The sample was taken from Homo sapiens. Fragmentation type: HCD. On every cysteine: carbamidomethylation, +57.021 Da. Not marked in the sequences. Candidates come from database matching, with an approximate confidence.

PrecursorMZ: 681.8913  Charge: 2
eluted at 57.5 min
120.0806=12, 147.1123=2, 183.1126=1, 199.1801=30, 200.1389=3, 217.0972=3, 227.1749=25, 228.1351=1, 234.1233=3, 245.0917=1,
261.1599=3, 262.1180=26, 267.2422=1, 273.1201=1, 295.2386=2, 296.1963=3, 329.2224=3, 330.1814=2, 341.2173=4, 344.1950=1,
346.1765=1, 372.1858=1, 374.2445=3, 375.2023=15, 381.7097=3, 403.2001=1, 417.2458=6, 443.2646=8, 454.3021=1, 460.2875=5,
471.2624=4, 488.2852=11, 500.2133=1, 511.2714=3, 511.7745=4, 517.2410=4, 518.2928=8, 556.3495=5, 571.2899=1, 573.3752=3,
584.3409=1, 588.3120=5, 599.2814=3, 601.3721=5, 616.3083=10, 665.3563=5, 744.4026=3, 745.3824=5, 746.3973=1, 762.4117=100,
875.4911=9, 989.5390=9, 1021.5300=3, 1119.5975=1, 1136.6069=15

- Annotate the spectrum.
  imm F at 120.08, y1 at 147.11, a2 at 199.18, int(NI-CO) at 200.14, b2 at 227.17, int(NI) at 228.14, int(FN-CO) at 234.12, int(LF) at 261.16, int(FN) at 262.12, int(TGN) at 273.12, int(PFT) at 346.18, int(TGNV) at 372.19, b3 at 374.24, int(LFN) at 375.20, y7++ at 381.71, y4 at 417.25, a4 at 460.29, b4-NH3 at 471.26, b4 at 488.29, int(PFTGN) at 517.24, y5 at 518.29, a5 at 573.38, b5-NH3 at 584.34, b5 at 601.37, int(PFTGNV) at 616.31, y6 at 665.36, y7-H2O at 744.40, y7-NH3 at 745.38, y7 at 762.41, y8 at 875.49, y9 at 989.54, y10 at 1136.61

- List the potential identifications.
  LLFNIPFTGNVK
Probability correct: 0.99

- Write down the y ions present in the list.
  y1, y4, y5, y6, y7, y8, y9 and y10.

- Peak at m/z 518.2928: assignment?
  That's y5 at m/z 518.2928, in other words the last 5 residues (TGNVK), charge 1+.

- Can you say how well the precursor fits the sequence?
  From the calculated m/z, 681.8926, an error of -2.0 ppm follows.